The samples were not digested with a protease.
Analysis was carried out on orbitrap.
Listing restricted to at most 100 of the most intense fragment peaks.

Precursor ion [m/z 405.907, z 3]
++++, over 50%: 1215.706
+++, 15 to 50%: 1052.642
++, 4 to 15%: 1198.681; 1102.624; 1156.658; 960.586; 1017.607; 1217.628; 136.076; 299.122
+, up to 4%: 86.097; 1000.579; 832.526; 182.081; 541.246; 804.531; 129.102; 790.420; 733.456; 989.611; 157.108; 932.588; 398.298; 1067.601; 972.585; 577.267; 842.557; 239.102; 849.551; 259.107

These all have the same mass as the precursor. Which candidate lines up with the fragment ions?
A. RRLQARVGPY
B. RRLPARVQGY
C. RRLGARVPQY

B, which is RRLPARVQGY. b and y ion matches: 3 for A, 5 for B and 3 for C.

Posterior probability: 99%
Annotated peaks: 182.081 y1; 239.102 y2; 790.420 y7; 157.108 b2++; 849.551 b7; 733.456 b6-NH3; 832.526 b7-NH3; 960.586 b8-NH3; 1017.607 b9-NH3; 398.298 a3; 1215.706 precursor; 86.097 imm L/I; 136.076 imm Y